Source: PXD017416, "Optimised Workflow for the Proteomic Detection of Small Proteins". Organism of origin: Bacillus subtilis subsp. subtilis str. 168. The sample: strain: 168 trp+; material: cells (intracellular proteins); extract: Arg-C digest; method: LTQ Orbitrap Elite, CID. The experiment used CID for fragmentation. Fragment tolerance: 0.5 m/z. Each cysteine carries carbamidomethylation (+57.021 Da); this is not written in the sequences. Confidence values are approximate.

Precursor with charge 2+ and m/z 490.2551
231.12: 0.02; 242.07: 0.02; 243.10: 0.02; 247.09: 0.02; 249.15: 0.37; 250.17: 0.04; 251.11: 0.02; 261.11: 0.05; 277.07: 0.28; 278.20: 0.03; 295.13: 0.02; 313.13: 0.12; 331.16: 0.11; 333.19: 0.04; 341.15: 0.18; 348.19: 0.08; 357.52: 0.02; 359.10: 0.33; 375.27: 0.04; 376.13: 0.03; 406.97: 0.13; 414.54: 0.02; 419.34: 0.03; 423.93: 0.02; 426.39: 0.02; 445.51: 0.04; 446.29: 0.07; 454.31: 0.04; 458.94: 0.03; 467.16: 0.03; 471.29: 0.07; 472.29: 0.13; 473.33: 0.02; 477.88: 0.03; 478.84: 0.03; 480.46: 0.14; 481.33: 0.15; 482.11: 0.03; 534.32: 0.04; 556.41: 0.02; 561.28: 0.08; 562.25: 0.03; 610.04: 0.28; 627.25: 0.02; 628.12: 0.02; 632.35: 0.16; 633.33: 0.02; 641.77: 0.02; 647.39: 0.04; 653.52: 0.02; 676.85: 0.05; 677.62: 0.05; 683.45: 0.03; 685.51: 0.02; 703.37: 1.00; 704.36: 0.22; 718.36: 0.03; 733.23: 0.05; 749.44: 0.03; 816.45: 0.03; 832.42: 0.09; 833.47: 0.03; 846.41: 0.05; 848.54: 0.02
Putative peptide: YLAADLGKE (high)
Mods: none
Precursor error: -6.7 ppm
Share of listed intensity explained: 50%
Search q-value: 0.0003
Protein's organism: Bacillus subtilis
Specificity: one end was not made by the enzyme
Residues whose order the peaks leave open: G7-K8
Matched peaks: 703.37 y7, 249.15 a2, 277.07 b2, 632.35 y6, 481.33 precursor-18^2, 331.16 b3-17, 832.42 b8, 561.28 y5, 348.19 b3, 446.29 y4, 647.39 b6, 333.19 y3, 534.32 b5, 833.47 b8 iso1, 419.34 b4, 562.25 y5 iso1, 816.45 y8, 633.33 y6 iso1